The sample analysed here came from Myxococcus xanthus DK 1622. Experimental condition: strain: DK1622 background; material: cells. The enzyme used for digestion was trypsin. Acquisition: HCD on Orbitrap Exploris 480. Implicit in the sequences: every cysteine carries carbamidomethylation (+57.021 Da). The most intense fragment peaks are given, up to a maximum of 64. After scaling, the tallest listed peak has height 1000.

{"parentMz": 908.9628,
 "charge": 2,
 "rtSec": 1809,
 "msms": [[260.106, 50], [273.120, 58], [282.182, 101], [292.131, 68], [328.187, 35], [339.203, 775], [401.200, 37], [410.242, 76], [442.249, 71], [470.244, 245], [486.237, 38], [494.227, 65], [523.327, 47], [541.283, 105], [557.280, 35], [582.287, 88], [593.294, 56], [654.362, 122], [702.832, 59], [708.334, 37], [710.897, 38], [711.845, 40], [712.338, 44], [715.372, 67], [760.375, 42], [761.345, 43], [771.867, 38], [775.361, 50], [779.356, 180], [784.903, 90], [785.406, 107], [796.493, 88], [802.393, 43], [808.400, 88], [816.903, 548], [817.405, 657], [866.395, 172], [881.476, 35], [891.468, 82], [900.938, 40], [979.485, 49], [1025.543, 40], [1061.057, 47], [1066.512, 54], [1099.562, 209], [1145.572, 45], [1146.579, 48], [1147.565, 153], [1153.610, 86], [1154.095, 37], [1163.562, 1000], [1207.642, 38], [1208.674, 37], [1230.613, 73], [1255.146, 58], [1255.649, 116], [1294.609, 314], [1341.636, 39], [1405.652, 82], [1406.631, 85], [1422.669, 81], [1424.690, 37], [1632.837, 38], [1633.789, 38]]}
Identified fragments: y7+ at 779.356 | y8+ at 866.395 | y9+ at 979.485 | y10+ at 1066.512 | y11+ at 1163.562 | y11++ at 582.287 | y12+ at 1294.609 | y13+ at 1422.669 | y13++ at 711.845 | y15++ at 816.903 | b3+ at 282.182 | b5+ at 523.327 | b6+ at 654.362 | y7-H2O+ at 761.345 | y8-CH4SO+ at 802.393 | y11-CH4SO+ at 1099.562 | y12-CH4SO+ at 1230.613 | y13-NH3+ at 1405.652 | y13-H2O++ at 702.832 | y15-CH4SO++ at 784.903 | y15-NH3++ at 808.400 | QM internal at 260.106 | PIQ internal at 339.203 | PIQM internal at 470.244 | y15-CH4SO++ isotope at 785.406 | y15++ isotope at 817.405
Interpretation: AIPIQMPSLSPTM[+15.9949]TEGK
Confidence in the match: 99%
Mods: oxidation on M13; Chemical formula: C78H133N19O26S2; Calculated monoisotopic mass: 1815.9111 Da; Precursor mass error: -0.0 ppm; Share of listed intensity explained: 71%; Bonds covered: 9 of 16; From protein: Acetyltransferase component of pyruvate dehydrogenase complex (pdhC, Q1D8Y6); Species: Myxococcus xanthus; Neutral mass: 1815.911 Da